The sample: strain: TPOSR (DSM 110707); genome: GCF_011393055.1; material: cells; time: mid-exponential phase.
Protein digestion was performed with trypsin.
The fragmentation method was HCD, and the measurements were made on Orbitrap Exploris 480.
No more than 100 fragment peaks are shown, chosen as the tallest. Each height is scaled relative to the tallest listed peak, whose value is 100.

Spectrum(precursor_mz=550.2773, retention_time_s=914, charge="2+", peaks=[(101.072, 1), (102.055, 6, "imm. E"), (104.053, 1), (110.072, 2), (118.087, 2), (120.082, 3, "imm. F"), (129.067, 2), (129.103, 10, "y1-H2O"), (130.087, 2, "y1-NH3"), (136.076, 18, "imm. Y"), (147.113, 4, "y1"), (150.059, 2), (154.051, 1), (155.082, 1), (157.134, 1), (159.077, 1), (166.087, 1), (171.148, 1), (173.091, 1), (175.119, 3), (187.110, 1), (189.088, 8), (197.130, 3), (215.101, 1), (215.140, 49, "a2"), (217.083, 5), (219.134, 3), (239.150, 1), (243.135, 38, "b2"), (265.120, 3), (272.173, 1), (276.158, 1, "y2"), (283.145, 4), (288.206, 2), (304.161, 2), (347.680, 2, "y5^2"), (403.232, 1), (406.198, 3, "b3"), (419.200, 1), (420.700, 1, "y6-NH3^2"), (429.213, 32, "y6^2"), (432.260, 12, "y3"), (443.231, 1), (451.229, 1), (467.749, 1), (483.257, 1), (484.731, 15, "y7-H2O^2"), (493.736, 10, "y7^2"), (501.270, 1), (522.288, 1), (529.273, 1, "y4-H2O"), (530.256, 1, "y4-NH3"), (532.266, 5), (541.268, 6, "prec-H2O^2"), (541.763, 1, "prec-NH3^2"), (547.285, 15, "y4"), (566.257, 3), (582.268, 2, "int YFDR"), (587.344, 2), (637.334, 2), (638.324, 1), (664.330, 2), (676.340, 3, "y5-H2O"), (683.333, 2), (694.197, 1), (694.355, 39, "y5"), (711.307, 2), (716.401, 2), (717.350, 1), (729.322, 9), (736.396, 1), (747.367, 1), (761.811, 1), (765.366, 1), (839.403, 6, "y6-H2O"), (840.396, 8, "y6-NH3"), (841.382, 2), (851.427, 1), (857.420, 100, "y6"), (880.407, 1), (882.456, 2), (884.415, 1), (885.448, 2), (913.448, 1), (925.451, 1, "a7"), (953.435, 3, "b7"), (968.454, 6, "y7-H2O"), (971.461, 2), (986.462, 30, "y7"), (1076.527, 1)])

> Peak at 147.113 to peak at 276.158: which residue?
The interval measures 129.045 and matches glutamate (E), residue mass 129.043.

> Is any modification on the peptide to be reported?
No, nothing to report.

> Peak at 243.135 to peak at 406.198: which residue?
The observed gap, 163.063, agrees with the residue mass of tyrosine (Y), 163.063.

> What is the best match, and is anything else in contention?
LEYFDREK (prob. 0.99)

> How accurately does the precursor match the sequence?
Error +5.0 ppm vs. calculated m/z 550.2746.

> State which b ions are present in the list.
b2, b3 and b7.